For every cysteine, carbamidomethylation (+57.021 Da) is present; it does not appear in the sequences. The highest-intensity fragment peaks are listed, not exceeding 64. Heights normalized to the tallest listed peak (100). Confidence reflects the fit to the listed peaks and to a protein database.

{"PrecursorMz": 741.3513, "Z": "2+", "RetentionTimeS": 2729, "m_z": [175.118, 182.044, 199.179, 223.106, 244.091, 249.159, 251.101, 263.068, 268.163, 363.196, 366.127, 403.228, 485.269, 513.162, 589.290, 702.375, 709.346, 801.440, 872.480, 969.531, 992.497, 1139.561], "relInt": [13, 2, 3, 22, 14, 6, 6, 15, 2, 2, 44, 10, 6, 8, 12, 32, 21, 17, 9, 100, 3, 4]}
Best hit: SYDM(ox)PAVLADVER, probability 99%
Molecular formula: C63H100N16O23S
Calculated monoisotopic mass: 1480.6868 Da
Bond coverage: 9 of 12
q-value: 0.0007
Annotated peaks:
| m/z | ion |
|---|---|
| 175.118 | y1 |
| 223.106 | a2 |
| 251.101 | b2 |
| 263.068 | int(DM(ox)) |
| 268.163 | int(PAV) |
| 366.127 | b3 |
| 403.228 | y3 |
| 485.269 | y9++ |
| 513.162 | b4 |
| 589.290 | y5 |
| 702.375 | y6 |
| 709.346 | precursor-CH4SO++ |
| 801.440 | y7 |
| 872.480 | y8 |
| 969.531 | y9 |

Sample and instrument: Proteins were proteolysed with trypsin. Spectra from Q Exactive.